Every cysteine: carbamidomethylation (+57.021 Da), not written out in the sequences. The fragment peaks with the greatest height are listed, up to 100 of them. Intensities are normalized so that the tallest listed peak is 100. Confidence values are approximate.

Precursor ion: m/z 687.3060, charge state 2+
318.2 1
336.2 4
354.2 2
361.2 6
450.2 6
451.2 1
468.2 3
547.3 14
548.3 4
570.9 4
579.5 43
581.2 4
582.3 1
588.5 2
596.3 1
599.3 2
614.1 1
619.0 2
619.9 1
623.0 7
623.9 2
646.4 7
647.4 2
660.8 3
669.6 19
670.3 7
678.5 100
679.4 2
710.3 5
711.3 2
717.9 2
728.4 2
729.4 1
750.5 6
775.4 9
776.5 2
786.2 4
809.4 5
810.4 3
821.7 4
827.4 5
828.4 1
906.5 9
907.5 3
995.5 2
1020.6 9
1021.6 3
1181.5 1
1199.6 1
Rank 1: ESHNMEVWWR 99%
Precursor error: -0.6 ppm
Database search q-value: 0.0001
Neutral mass: 1372.597 Da
Residues the ladder does not order: W9-R10
Annotation: b3-H2O (336.2) | y2 (361.2) | b4-H2O (450.2) | b4 (468.2) | y3 (547.3) | y3 13C (548.3) | y8^2 (579.5) | b5-H2O (581.2) | y9^2 (623.0) | y4 (646.4) | y4 13C (647.4) | precursor-H2O^2 (678.5) | b6-H2O (710.3) | y5 (775.4) | y5 13C (776.5) | b7-H2O (809.4) | b7 (827.4) | b7 13C (828.4) | y6 (906.5) | y6 13C (907.5) | y7 (1020.6) | y7 13C (1021.6) | b9-H2O (1181.5)

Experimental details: Sample organism: Trypanosoma brucei brucei TREU927. Experimental condition: strain: TREU927; material: affinity-purified mitoribosomal small subunit assembly intermediate. Proteins were subjected to digestion with trypsin. Which instrument? LTQ Orbitrap Elite. Expect fragment mass errors of up to 0.5 m/z.